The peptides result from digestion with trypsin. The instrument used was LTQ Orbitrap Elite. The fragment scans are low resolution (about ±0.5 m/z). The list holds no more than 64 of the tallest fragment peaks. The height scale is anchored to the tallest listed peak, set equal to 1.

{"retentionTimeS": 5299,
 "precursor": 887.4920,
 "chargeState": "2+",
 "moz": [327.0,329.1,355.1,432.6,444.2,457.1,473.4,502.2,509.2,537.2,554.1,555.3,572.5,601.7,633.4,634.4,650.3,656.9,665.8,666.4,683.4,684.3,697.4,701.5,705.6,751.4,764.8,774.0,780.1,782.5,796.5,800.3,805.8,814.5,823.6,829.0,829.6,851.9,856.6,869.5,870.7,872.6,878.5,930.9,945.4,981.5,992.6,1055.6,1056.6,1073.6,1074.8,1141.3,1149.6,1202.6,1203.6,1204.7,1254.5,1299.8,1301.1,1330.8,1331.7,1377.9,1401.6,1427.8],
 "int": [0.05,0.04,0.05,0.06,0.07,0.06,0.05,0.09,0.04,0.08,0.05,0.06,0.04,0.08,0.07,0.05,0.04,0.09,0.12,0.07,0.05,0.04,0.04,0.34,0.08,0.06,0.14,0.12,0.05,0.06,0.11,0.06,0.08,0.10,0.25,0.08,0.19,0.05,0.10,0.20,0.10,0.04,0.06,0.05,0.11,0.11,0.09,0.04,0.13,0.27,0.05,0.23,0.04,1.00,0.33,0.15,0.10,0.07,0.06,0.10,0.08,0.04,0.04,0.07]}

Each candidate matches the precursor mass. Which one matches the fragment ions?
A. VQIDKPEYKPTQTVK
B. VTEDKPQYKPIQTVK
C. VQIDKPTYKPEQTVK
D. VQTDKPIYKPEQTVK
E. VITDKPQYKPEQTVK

Option D, VQTDKPIYKPEQTVK. b and y ions matched in the spectrum: 6 for A, 7 for B, 14 for C, 21 for D and 13 for E.

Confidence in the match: 0.99
Peaks accounted for: {"b4": 444.2, "b5-NH3": 555.3, "b5": 572.5, "y11-H2O++": 656.9, "y11++": 665.8, "y6-H2O": 683.4, "y6": 701.5, "y13++": 774.0, "b7": 782.5, "b14++": 814.5, "y14-H2O++": 829.0, "y7": 829.6, "precursor-H2O++": 878.5, "b8": 945.4, "y8": 992.6, "b9-H2O": 1055.6, "b9-NH3": 1056.6, "b9": 1073.6, "b9 M+1": 1074.8, "y10": 1202.6, "y10 M+1": 1203.6, "b11": 1299.8, "y11": 1330.8, "y11 M+1": 1331.7}